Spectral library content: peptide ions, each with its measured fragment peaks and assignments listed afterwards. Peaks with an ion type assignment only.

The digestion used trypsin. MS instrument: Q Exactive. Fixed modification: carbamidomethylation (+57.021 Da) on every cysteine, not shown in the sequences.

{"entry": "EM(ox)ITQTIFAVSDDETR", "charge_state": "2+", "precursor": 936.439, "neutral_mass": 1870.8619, "mz": [120.081,175.119,187.145,212.104,213.087,215.139,230.115,259.075,276.166,277.086,326.172,372.161,390.169,405.207,473.206,520.234,702.314,722.293,821.363,892.403,1039.466,1152.556,1253.589,1482.704], "intensity": [206,187,52,45,71,83,72,428,257,404,65,74,143,167,250,301,77,270,136,273,999,218,313,135], "ion": ["imm. F","y1","internal-IT-CO","internal-TQ-H2O","b2-CH4SO","internal-IT","internal-TQ","b2-H2O","y2","b2","b3-CH4SO","b3-H2O","b3","y3","b4-H2O","y4","b6-H2O","y6","y7","y8","y9","y10","y11","y13"]}
Reliability: 99%